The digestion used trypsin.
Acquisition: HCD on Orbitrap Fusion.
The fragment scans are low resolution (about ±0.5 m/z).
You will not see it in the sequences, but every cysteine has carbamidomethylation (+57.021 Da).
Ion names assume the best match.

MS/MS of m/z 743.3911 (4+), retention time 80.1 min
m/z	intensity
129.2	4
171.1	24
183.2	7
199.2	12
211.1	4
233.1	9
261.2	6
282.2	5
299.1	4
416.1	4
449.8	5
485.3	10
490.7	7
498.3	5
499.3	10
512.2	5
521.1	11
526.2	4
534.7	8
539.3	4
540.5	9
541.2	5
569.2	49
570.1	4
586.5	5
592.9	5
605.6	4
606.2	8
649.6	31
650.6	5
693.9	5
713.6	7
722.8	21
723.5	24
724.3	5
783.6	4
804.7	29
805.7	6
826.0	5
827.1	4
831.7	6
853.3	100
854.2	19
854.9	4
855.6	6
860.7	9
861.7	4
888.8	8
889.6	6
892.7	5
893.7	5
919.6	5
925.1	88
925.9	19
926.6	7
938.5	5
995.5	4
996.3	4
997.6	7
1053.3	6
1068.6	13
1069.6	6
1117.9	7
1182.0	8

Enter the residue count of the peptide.
Residue count: 27.

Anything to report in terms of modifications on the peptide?
None.

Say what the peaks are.
485.3 is y4, 540.5 is y10 2+, 649.6 is y12 2+, 722.8 is y13 2+, 804.7 is y14 2+, 853.3 is y15 2+, 569.2 is y15 3+, 888.8 is y16 2+, 995.5 is y18 2+, 925.1 is y25 3+, 199.2 is b2, 171.1 is a2, 1068.6 is a10

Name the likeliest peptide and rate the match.
VVPLAEKEDDVAPYFSMVLVPGEGRRP
Assignment confidence: 99%

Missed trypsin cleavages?
Cleavage was missed after K7 and R25, for a total of 2.